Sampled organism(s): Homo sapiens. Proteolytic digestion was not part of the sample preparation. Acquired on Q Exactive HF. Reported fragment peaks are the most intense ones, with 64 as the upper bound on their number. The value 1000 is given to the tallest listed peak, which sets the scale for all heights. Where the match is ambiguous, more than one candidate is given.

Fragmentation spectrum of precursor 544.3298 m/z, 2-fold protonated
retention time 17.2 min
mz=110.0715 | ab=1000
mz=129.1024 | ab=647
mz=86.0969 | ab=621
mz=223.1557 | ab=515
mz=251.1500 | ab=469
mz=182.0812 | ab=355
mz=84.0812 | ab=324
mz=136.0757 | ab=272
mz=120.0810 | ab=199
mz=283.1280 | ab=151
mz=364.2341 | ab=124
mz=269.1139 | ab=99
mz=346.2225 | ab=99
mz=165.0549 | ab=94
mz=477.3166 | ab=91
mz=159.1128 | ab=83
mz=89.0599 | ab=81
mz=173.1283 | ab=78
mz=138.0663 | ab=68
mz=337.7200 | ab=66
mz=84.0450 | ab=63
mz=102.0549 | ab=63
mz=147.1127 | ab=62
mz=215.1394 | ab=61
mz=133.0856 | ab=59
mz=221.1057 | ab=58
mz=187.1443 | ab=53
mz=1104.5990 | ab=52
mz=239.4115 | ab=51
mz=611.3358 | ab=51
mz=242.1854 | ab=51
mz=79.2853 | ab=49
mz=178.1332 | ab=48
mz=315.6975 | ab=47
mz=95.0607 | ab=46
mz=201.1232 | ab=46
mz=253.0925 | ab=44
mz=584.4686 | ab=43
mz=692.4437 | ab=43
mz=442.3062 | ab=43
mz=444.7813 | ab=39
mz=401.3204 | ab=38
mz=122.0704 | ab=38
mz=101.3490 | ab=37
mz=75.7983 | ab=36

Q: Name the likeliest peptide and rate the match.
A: HLLLKSLTY
Confidence: 0.99
Not ruled out: none found

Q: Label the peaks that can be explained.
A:
110.0715,H immonium
86.0969,L/I immonium
223.1557,a2
251.1500,b2
182.0812,y1
84.0812,K-NH3 immonium
136.0757,Y immonium
283.1280,y2
364.2341,b3
346.2225,b3-H2O
477.3166,b4
173.1283,internal-SL-CO
337.7200,b6-H2O^2
215.1394,internal-LT
187.1443,internal-LT-CO
611.3358,y5
242.1854,internal-LK
201.1232,internal-SL
692.4437,b6
444.7813,b8-H2O^2

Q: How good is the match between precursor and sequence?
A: Calculated m/z 544.3291 implies an error of +1.2 ppm.

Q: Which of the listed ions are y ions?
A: y1, y2 and y5.

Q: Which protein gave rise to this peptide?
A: Mitochondrial outer membrane protein SLC25A46 (SLC25A46, Q96AG3), residues 202 to 210.

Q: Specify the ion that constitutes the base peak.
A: m/z 110.0715 is labelled H immonium, which refers to the immonium ion of histidine.